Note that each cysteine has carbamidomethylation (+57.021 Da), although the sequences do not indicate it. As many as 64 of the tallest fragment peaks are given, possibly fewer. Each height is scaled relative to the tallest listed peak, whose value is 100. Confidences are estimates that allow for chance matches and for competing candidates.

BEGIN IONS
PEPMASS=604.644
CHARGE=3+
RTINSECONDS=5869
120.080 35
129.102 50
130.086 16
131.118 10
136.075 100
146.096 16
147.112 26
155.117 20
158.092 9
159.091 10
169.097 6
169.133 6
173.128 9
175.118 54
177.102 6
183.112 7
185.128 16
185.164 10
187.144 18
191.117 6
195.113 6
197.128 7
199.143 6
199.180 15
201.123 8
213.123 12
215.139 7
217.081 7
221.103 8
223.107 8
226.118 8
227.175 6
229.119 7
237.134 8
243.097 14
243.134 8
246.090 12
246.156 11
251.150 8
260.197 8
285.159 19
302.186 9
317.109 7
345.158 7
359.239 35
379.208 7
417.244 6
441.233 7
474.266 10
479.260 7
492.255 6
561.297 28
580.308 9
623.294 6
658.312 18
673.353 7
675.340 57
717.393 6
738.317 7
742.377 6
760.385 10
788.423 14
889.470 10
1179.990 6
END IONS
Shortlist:
  [Delta:H(2)C(2)]-FKLEESYTLNSDLAR | 0.85
Mods: an acetaldehyde adduct on the N-terminus | Calculated mass: 1810.9101 Da | Cleavages seen: 11 of 14 | Source protein: Leukocyte elastase inhibitor (SERPINB1, P30740) | Observed mass: 1810.910 Da | Residues the ladder does not order: F1-K2, L3-E5
Explained peaks: 120.080 immonium F, 136.075 immonium Y, 146.096 a1, 158.092 y1-NH3, 175.118 y1, 185.128 int LA, 187.144 int TL-CO, 197.128 int TL-H2O, 201.123 int DL-CO, 215.139 int TL, 217.081 int ES, 229.119 int DL, 243.134 int LE, 246.156 y2, 285.159 b2-NH3, 302.186 b2, 317.109 int NSD, 359.239 y3, 474.266 y4, 561.297 y5, 658.312 y6-NH3, 673.353 b5, 675.340 y6, 742.377 b6-H2O, 760.385 b6, 788.423 y7, 889.470 y8

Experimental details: The sample was taken from Homo sapiens. Sample conditions: strain: OCI-AML5; material: cells. Peptides were generated by digestion with trypsin. The measurements used Q Exactive HF as the mass spectrometer and HCD for fragmentation.